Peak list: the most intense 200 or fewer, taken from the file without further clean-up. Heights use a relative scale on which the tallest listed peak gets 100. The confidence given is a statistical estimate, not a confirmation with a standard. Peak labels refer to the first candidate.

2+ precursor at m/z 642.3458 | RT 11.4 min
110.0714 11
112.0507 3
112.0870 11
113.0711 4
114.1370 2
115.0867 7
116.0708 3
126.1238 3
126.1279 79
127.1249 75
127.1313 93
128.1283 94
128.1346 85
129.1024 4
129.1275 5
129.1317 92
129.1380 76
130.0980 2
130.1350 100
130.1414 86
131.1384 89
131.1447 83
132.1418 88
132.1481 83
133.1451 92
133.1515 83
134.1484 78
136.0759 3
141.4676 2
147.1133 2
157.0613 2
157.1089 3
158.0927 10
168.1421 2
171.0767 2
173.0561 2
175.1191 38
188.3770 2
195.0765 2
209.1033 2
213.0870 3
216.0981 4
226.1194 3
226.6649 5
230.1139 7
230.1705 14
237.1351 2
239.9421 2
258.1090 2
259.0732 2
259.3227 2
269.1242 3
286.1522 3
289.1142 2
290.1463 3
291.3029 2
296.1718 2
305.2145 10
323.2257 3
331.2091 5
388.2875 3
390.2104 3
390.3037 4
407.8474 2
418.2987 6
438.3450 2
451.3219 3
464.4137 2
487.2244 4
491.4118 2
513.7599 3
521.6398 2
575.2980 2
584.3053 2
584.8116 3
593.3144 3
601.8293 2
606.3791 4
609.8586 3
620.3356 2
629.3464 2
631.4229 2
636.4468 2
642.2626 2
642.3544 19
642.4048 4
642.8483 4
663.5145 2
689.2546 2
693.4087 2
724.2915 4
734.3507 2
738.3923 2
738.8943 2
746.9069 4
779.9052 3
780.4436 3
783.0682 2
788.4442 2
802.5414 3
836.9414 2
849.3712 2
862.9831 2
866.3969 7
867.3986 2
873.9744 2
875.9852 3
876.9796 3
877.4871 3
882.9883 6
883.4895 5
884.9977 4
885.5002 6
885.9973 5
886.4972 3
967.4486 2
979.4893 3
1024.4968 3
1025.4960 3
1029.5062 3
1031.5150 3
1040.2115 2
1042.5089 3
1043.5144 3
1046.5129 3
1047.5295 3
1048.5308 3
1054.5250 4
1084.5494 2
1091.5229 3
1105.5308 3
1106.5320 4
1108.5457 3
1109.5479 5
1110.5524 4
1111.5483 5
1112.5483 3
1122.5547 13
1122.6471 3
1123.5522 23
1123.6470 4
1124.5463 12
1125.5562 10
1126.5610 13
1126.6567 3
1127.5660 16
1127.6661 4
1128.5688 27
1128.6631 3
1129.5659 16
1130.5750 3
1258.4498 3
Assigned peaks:
* 175.12 = y1
* 390.21 = y3
* 866.40 = y8
* 418.30 = b1
* 606.38 = b3
* 693.41 = b4
* 780.44 = b5
* 157.11 = y1-H2O
* 158.09 = y1-NH3
* 286.15 = y2-NH3
* 487.22 = y4-NH3
* 849.37 = y8-NH3
* 390.30 = a1
* 112.09 = Imm-R-NH3
* 305.21 = cleaved tag
* 126.12 = tag reporter
* 126.13 = tag reporter
* 127.12 = tag reporter
* 127.13 = tag reporter
* 128.13 = tag reporter
* 128.13 = tag reporter
* 129.13 = tag reporter
* 129.13 = tag reporter
* 129.14 = tag reporter
* 130.14 = tag reporter
* 130.14 = tag reporter
* 131.14 = tag reporter
* 131.14 = tag reporter
* 132.14 = tag reporter
* 132.15 = tag reporter
* 133.15 = tag reporter
* 133.15 = tag reporter
* 134.15 = tag reporter
* 867.40 = y8+i
Hits:
  (tmtpro)-LSTSSNSQR, confident, 98%
Formula: C45[13C]7H91N15[15N]2O20; Theoretical neutral mass: 1282.6802 Da; Explained intensity: 75%; Cleavages seen: 6 of 8; Protein match: E3 ubiquitin-protein ligase RNF213 (RNF213, Q63HN8); Location: 1199-1207; Species: Homo sapiens

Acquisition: In terms of species, the sample is from Homo sapiens. Sample details: strain: LNCaP; material: nuclear lysate. Digested with trypsin. Fragment spectra were generated by HCD and measured on Orbitrap Exploris 480.